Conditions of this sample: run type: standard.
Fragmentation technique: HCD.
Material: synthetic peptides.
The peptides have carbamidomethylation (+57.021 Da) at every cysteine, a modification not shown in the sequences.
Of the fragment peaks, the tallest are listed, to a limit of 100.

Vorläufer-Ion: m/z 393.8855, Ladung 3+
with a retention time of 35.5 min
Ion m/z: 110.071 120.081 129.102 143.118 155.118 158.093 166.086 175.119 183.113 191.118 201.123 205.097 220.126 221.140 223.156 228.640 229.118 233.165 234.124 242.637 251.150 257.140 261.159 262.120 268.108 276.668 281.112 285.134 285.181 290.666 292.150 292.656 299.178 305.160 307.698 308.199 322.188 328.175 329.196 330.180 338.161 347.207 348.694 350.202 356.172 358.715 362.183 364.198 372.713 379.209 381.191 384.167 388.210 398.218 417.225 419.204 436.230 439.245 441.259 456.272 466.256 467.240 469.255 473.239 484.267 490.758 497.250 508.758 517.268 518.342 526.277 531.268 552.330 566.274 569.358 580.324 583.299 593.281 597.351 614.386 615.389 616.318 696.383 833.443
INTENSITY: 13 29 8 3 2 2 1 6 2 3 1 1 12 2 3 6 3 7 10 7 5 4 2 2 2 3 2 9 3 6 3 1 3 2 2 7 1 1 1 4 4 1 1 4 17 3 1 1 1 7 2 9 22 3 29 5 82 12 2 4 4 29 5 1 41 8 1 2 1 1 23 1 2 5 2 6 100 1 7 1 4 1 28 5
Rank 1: KAFHLFGGFR
Est. probability: 0.99
Formula: C58H82N16O11
Calculated mass: 1178.6349 Da
Mass error: -0.2 ppm
Matched intensity: 83%
Order taken from the database: none
Peak identities: 110.071: immonium H; 120.081: immonium F; 158.093: y(1)-NH3; 175.119: y(1); 183.113: b(2)-NH3; 205.097: internal FG; 223.156: internal HL-CO; 233.165: internal LF-CO; 234.124: b(4)-NH3 2+; 242.637: b(4) 2+; 251.150: internal HL; 257.140: internal FH-CO; 261.159: internal LF; 262.120: internal FGG; 285.134: internal FH; 290.666: b(5)-NH3 2+; 292.150: y(5) 2+; 299.178: b(5) 2+; 305.160: y(2)-NH3; 322.188: y(2); 329.196: b(3)-H2O; 330.180: b(3)-NH3; 347.207: b(3); 348.694: y(6) 2+; 356.172: internal AFH; 362.183: y(3)-NH3; 364.198: b(6)-NH3 2+; 372.713: b(6) 2+; 379.209: y(3); 388.210: precursor-NH3 3+; 398.218: internal FHL; 417.225: y(7) 2+; 419.204: y(4)-NH3; 436.230: y(4); 456.272: a(4); 466.256: b(4)-H2O; 467.240: b(4)-NH3; 469.255: internal AFHL; 484.267: b(4); 490.758: y(8) 2+; 526.277: y(9) 2+; 566.274: y(5)-NH3; 569.358: a(5); 580.324: b(5)-NH3; 583.299: y(5); 597.351: b(5); 696.383: y(6); 833.443: y(7)